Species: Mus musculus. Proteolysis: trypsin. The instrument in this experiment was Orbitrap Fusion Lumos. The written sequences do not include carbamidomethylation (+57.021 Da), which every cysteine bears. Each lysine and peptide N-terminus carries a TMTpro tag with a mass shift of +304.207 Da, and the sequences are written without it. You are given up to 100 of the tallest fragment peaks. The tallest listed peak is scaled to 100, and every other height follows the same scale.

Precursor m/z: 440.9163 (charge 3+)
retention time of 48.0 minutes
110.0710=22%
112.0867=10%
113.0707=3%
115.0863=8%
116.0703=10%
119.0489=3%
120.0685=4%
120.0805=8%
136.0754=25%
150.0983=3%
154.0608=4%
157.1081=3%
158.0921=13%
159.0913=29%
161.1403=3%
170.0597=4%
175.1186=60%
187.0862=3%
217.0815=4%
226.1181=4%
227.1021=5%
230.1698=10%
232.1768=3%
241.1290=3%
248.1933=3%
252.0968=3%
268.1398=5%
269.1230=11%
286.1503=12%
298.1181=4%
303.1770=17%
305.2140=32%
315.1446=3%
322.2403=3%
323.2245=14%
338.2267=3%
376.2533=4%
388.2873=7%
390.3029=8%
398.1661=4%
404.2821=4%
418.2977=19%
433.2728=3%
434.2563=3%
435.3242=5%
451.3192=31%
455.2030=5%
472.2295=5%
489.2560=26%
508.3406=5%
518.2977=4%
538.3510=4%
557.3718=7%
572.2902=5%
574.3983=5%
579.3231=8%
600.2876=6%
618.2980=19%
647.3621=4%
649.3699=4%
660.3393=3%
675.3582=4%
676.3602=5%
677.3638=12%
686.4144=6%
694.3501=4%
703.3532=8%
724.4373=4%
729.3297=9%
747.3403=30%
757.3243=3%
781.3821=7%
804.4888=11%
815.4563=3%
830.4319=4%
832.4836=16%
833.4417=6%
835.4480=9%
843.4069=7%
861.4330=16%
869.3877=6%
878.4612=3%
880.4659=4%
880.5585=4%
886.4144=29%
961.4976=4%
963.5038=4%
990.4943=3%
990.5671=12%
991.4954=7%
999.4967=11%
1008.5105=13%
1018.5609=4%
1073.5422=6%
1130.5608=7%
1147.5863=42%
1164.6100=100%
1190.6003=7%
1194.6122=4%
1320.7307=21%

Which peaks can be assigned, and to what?
y1 +R at 175.1186, y2 +Q at 303.1770, y3 +W at 489.2560, y4 +E at 618.2980, y5 +E at 747.3403, b1 +L at 418.2977, b2 +R at 574.3983, b4 +EE at 832.4836, b5 +W at 1018.5609, y1-H2O at 157.1081, y1-NH3 at 158.0921, y2-NH3 at 286.1503, y3-NH3 at 472.2295, y4-H2O at 600.2876, y5-H2O at 729.3297, y6-NH3 at 886.4144, b2-NH3 at 557.3718, b3-NH3 at 686.4144, b4-NH3 at 815.4563, a1 at 390.3029, a4 at 804.4888, a5 at 990.5671, parent at 1320.7307, imm(R-NH3) at 112.0867, imm(W) at 159.0913, intact tag at 305.2140

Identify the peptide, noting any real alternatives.
LREEWQR
Estimated confidence: very high